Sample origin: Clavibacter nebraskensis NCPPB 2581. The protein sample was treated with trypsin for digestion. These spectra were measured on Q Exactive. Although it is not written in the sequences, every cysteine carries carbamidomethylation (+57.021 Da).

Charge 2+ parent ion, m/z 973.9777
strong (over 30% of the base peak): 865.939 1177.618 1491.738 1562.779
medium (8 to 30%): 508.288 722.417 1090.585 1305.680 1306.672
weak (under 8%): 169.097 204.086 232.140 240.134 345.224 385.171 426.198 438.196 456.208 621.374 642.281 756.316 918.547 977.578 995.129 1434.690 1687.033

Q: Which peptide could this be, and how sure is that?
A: TDPAAGEQSDGPVTLYIGR (firm)

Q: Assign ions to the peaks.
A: [(232.14, "y2"), (345.22, "y3"), (508.29, "y4"), (621.37, "y5"), (722.42, "y6"), (918.55, "y8"), (1090.59, "y10"), (1177.62, "y11"), (1305.68, "y12"), (1491.74, "y14"), (1562.78, "y15"), (865.94, "y17(2+)"), (385.17, "b4"), (456.21, "b5"), (438.20, "b5-18"), (169.10, "int PA"), (240.13, "int PAA"), (426.20, "int PAAGE"), (1306.67, "y12+i")]

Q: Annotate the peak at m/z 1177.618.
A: The m/z 1177.618 peak is y11, meaning the last 11 residues (SDGPVTLYIGR), charge 1+.

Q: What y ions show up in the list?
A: y2, y3, y4, y5, y6, y8, y10, y11, y12, y14, y15 and y17.

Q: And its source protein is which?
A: Penicillin-binding protein (pbpD, A0AAI8ZH31), residues 826 to 844.

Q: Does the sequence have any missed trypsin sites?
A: No site was missed.